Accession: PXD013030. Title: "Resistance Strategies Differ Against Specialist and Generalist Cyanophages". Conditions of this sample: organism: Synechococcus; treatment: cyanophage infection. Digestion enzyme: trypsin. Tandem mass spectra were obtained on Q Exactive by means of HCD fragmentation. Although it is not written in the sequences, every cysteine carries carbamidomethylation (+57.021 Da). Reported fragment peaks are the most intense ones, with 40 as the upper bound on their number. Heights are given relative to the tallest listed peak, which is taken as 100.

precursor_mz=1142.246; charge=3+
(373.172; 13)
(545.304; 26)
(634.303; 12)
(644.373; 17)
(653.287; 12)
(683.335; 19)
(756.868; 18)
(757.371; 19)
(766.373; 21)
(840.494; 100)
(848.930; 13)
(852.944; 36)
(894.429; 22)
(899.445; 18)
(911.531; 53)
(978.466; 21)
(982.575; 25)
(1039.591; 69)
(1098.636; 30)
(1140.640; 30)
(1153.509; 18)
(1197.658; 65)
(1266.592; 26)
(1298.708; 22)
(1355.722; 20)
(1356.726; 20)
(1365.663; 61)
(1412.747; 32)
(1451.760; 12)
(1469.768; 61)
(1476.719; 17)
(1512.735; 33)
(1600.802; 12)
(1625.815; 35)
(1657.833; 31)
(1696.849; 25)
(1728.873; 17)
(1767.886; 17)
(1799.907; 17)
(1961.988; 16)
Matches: {"TDLHDALQGSDLVFIAAGMGGGTGTGAAPVVAEVAR": "99%"}
PTMs: none
Bond coverage: 23 of 35
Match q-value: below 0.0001
Neutral mass: 3423.716 Da
Order not fixed by the main ion series: T1-A6, G9-D11, P29-V30, A32-R36
Fragment matches: y5 (545.304); y6 (644.373); y8 (840.494); y9 (911.531); y10 (982.575); y11 (1039.591); y12 (1140.640); y13 (1197.658); y14 (1298.708); y15 (1355.722); y16 (1412.747); y17 (1469.768); y18 (1600.802); y19 (1657.833); y20 (1728.873); y21 (1799.907); b6 (653.287); b7 (766.373); b8 (894.429); b11 (1153.509); b12 (1266.592); b13 (1365.663); b13++ (683.335); b14 (1512.735); b14++ (756.868); b15 (1625.815); b16 (1696.849); b16++ (848.930); b17 (1767.886); y17-H2O (1451.760); internal-GSDL (373.172); b14++ M+1 (757.371); y15 M+1 (1356.726)